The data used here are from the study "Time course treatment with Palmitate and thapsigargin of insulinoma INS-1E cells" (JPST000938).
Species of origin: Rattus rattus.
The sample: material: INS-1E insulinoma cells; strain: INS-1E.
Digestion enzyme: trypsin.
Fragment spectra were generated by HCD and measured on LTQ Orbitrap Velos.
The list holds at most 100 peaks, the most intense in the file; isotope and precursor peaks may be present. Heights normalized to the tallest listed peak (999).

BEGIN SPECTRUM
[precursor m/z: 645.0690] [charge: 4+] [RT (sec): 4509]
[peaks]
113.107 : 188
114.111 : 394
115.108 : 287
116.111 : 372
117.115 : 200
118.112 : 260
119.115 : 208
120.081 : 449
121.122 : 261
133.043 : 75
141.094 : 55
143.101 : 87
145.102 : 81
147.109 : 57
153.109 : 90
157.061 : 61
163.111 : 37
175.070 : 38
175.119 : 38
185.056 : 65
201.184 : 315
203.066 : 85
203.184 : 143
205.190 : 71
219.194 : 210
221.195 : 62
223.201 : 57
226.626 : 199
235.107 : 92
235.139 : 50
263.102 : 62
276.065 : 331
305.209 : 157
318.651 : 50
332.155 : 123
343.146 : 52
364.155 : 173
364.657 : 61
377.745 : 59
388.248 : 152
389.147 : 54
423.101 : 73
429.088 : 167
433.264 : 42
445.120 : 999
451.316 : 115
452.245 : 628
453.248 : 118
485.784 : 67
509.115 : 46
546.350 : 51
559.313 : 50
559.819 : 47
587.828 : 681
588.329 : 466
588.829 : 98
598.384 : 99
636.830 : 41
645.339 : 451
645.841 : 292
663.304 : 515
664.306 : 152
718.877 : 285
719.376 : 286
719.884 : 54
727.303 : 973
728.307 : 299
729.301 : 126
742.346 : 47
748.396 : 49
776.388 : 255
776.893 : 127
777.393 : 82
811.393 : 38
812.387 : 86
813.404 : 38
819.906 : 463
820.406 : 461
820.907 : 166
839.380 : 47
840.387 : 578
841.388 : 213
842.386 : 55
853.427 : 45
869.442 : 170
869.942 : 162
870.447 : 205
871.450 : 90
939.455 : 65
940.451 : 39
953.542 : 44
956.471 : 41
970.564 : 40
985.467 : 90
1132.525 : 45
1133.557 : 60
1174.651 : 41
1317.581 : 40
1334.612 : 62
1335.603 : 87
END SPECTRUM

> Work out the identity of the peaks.
451.32 y1 +K(+304.21)
598.38 y2 +F
377.75 y3++ +R
970.56 y5 +SE
485.78 y5++
559.31 y6++ +F
1174.65 y7 +G
587.83 y7++
718.88 y9++ +FD
776.39 y10++ +D
819.91 y11++ +S
869.44 y12++ +V
452.25 b1 +(+304.21)-M(+15.99)
727.30 b3 +C(+57.02)D
840.39 b4 +L
939.46 b5 +V
433.26 y4-H2O++
953.54 y5-NH3
636.83 y8-NH3++
811.39 y11-NH3++
663.30 b3-CH4SO
812.39 a4
175.07 int SD-CO
185.06 int SD-H2O
203.07 int SD
235.11 int FS
263.10 int DF
276.07 int C(+57.02)D
364.16 int FSE
389.15 int C(+57.02)DL
133.04 imm C(cam)
305.21 whole tag
113.11 reporter ion
114.11 reporter ion
115.11 reporter ion
116.11 reporter ion
117.12 reporter ion
118.11 reporter ion
119.12 reporter ion
121.12 reporter ion
453.25 b1 isotope
559.82 y6++ isotope
588.33 y7++ isotope
588.83 y7++ 2nd isotope
664.31 b3-CH4SO isotope
719.38 y9++ isotope
719.88 y9++ 2nd isotope
728.31 b3 isotope
729.30 b3 2nd isotope
776.89 y10++ isotope
777.39 y10++ 2nd isotope
813.40 a4 isotope
820.41 y11++ isotope
820.91 y11++ 2nd isotope
841.39 b4 isotope
842.39 b4 2nd isotope
869.94 y12++ isotope
870.45 y12++ 2nd isotope
940.45 b5 isotope

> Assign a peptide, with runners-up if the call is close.
(+304.21)-M(+15.99)C(+57.02)DLVSDFDGFSERFK(+304.21) (high)

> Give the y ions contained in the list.
y1, y2, y3, y5, y6, y7, y9, y10, y11 and y12.

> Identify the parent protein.
Adenylosuccinate synthetase isozyme 2 (Adss2, A6JGD7, Rattus norvegicus), residues 181 to 196.

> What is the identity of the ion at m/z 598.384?
That's y2 at m/z 598.384, in other words the last 2 residues (FK), charge 1+.

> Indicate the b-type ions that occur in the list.
b1, b3, b4 and b5.